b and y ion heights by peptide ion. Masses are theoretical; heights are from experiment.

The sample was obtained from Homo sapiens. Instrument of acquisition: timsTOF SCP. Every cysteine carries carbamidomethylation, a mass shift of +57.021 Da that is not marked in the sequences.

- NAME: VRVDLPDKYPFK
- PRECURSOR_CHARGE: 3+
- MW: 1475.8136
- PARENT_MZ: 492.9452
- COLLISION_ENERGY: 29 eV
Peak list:
1086.594=275 b9;894.472=289 y7;797.419=196 y6;795.436=343 b7;
689.380=514 y11++;682.392=325 y5;680.409=357 b6;583.356=307 b5;
554.297=322 y4;543.801=525 b9++;504.282=296 y8++;470.272=1000 b4;
462.269=704 b8++;447.740=461 y7++;391.234=539 y3;355.245=286 b3;
341.700=622 y5++;340.708=418 b6++;294.181=489 y2;256.177=343 b2

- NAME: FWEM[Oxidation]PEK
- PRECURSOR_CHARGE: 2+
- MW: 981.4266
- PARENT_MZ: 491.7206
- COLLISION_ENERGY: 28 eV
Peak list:
835.365=474 y6;707.286=320 b5;649.286=583 y5;520.244=283 y4;
373.208=1000 y3;334.155=552 b2

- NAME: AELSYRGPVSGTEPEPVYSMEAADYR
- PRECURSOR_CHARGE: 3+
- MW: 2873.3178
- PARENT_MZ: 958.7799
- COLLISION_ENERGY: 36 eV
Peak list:
973.510=426 b9;942.399=435 y8;907.899=1000 y16++;787.378=652 b15++;
764.343=748 y13++;724.326=409 y6;720.367=522 b6;651.295=270 y11++;
453.209=870 y3;338.182=513 y2

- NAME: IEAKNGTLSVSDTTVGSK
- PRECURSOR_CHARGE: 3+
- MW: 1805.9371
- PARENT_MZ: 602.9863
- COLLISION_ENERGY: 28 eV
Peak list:
980.490=331 y10;893.457=605 y9;847.434=1000 y17++;794.389=581 y8;
782.912=968 y16++;747.394=686 y15++;707.357=452 y7;592.330=968 y6;
491.282=847 y5;490.748=823 y10++;442.266=661 b4;390.235=702 y4;
314.171=597 b3;296.669=1000 y6++;291.166=766 y3;243.134=726 b2

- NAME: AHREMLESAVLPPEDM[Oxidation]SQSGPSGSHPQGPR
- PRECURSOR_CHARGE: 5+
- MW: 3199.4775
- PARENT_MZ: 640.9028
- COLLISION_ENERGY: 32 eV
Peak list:
1076.523=428 y11;1025.483=262 b9;954.446=470 b8;922.449=440 y9;
885.379=322 y17++;691.363=268 y6;625.287=363 b5;582.281=1000 y12++;
562.779=780 b10++;554.305=339 y5;538.765=1000 y11++;513.245=613 b9++;
510.254=577 y10++;477.727=768 b8++;313.147=696 b5++

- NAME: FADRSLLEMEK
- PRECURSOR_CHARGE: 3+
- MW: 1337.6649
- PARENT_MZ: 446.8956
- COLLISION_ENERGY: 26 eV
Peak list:
1063.524=219 b9;932.484=149 b8;849.439=181 y7;803.441=111 b7;
690.357=213 b6;649.323=236 y5;596.306=1000 y10++;577.273=446 b5;
560.787=201 y9++;536.238=388 y4;503.273=239 y8++;490.241=236 b4;
407.196=362 y3;334.140=303 b3;276.155=315 y2

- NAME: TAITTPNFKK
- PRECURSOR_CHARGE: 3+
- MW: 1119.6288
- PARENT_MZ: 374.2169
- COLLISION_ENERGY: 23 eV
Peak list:
835.467=543 y7;734.420=657 y6;633.372=762 y5;536.319=1000 y4;
422.276=838 y3